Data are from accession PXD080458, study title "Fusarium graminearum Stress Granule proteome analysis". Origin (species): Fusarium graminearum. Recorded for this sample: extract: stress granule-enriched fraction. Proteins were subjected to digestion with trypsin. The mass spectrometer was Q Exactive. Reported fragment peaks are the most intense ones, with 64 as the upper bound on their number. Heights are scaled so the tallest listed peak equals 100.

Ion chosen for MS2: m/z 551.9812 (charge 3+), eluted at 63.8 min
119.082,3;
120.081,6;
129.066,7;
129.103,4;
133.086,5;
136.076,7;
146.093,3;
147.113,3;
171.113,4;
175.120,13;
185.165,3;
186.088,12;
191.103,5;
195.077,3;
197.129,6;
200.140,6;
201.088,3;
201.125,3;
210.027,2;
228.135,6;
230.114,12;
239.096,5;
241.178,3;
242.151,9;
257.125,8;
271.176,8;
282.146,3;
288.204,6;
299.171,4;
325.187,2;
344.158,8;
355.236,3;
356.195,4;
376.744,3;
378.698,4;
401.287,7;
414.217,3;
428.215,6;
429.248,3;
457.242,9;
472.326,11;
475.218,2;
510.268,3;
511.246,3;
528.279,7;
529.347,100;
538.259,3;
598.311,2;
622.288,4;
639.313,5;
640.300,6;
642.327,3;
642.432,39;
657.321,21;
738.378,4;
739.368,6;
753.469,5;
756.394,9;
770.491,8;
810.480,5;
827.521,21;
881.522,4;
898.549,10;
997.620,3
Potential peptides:
1) TQNLAEVAGQIGAILR (near certain)
PTMs: none; Formula: C71H124N22O23; Theoretical neutral mass: 1652.9210 Da; Precursor mass error: +0.5 ppm; Matched intensity: 81%; Bonds covered: 14 of 15; Stretches of unproven order: T1-Q2
Annotated peaks:
119.082,3 "unassigned";
120.081,6 "unassigned";
129.066,7 "AG internal";
129.103,4 "unassigned";
133.086,5 "unassigned";
136.076,7 "unassigned";
146.093,3 "unassigned";
147.113,3 "unassigned";
171.113,4 "VA internal";
175.120,13 "y1";
185.165,3 "unassigned";
186.088,12 "GQ internal";
191.103,5 "unassigned";
195.077,3 "unassigned";
197.129,6 "unassigned";
200.140,6 "NL-CO internal";
201.088,3 "AE internal";
201.125,3 "unassigned";
210.027,2 "unassigned";
228.135,6 "NL internal";
230.114,12 "b2";
239.096,5 "unassigned";
241.178,3 "unassigned";
242.151,9 "QI internal";
257.125,8 "AGQ internal";
271.176,8 "y2-NH3";
282.146,3 "unassigned";
288.204,6 "y2";
299.171,4 "NLA internal";
325.187,2 "unassigned";
344.158,8 "b3";
355.236,3 "IGAI internal";
356.195,4 "QNL internal";
376.744,3 "unassigned";
378.698,4 "unassigned";
401.287,7 "y3";
414.217,3 "unassigned";
428.215,6 "NLAE internal";
429.248,3 "a4";
457.242,9 "b4";
472.326,11 "y4";
475.218,2 "unassigned";
510.268,3 "b5-H2O";
511.246,3 "unassigned";
528.279,7 "b5";
529.347,100 "y5";
538.259,3 "unassigned";
598.311,2 "unassigned";
622.288,4 "unassigned";
639.313,5 "b6-H2O";
640.300,6 "b6-NH3";
642.327,3 "unassigned";
642.432,39 "y6";
657.321,21 "b6";
738.378,4 "b7-H2O";
739.368,6 "b7-NH3";
753.469,5 "y7-NH3";
756.394,9 "b7";
770.491,8 "y7";
810.480,5 "y8-NH3";
827.521,21 "y8";
881.522,4 "y9-NH3";
898.549,10 "y9";
997.620,3 "y10"